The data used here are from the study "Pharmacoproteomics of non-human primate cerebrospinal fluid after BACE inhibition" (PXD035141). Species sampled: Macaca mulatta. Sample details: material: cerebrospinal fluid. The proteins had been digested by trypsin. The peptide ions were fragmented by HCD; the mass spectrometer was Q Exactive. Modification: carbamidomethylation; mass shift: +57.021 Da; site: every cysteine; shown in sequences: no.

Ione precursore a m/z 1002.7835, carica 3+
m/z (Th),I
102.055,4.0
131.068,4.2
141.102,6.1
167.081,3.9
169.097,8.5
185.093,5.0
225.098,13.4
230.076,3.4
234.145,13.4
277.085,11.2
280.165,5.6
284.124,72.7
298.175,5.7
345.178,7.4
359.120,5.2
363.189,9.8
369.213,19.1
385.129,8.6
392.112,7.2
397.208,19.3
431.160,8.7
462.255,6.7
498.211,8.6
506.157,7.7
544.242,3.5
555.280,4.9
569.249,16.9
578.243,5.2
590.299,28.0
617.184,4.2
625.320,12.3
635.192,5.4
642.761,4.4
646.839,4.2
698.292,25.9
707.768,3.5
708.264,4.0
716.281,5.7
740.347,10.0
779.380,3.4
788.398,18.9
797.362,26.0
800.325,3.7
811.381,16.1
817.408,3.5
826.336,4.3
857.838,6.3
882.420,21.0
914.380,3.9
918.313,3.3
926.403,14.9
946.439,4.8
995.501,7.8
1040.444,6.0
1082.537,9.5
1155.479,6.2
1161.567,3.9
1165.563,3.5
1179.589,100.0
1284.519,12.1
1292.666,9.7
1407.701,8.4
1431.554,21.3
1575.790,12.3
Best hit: SHCLAEVENDEM[Oxidation]PADLPSLAADYVESK
Confidence in the match: confident, 99%
Modifications: oxidation on M12 | Calculated mass: 3005.3270 Da | Error: +0.5 ppm | Bonds covered: 23 of 26 | Measured neutral mass: 3005.329 Da
Fragment assignments:
102.055	imm. E
141.102	internal PA-CO
167.081	internal PS-H2O
169.097	internal PA
185.093	internal PS
225.098	b2
230.076	internal ND
234.145	y2
277.085	internal EM[Oxidation]
280.165	internal LPS-H2O
284.124	internal PAD
298.175	internal LPS
345.178	y3-H2O
359.120	internal END
363.189	y3
369.213	internal PSLA
385.129	b3
392.112	internal DEM[Oxidation]
397.208	internal PADL
431.160	internal M[Oxidation]PAD
462.255	y4
498.211	b4
506.157	internal NDEM[Oxidation]
555.280	internal PSLAAD
569.249	b5
578.243	b10^2
590.299	y11^2
625.320	y5
642.761	b11^2
646.839	y12^2
698.292	b6
707.768	b12-NH3^2
708.264	b12-NH3^2 isotope
716.281	b12^2
740.347	y6
788.398	y15^2
797.362	b7
800.325	b14^2
811.381	y7
857.838	b15^2
882.420	y8
914.380	b16^2
926.403	b8
995.501	y9
1040.444	b9
1082.537	y10
1155.479	b10
1179.589	y11
1284.519	b11
1292.666	y12
1407.701	y13
1431.554	b12
1575.790	y15